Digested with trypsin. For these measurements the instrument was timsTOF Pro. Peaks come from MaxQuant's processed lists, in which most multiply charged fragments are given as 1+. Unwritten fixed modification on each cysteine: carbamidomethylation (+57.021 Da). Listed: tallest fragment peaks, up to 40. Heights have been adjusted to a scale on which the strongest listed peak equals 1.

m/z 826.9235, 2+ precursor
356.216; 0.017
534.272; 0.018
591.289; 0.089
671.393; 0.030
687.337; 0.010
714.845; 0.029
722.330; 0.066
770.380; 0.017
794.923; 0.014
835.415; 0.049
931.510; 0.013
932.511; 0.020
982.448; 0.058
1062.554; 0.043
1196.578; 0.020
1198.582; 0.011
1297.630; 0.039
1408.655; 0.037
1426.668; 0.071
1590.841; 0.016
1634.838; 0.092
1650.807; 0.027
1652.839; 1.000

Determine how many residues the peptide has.
Number of residues: 13.

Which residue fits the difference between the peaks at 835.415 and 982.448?
That is a gap of 147.033, so it matches methionine (M) with oxidation (residue mass 147.035).

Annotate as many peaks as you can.
356.216 [b_3] | 534.272 [y_4] | 591.289 [y_5] | 671.393 [b_5] | 722.330 [y_6] | 770.380 [y_12^2] | 794.923 [precursor-CH4SO^2] | 835.415 [y_7] | 931.510 [b_7] | 982.448 [y_8] | 1062.554 [b_8] | 1196.578 [y_9] | 1297.630 [y_10] | 1408.655 [y_11-H2O] | 1426.668 [y_11] | 1652.839 [precursor]

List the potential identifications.
IIETK(hib)M(ox)LMGEVMR, highly likely

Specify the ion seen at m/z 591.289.
m/z 591.289 is due to y_5, that is, the last 5 residues (GEVMR), charge 1+.

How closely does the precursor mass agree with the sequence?
Calculation gives m/z 826.9246, hence an error of -1.4 ppm.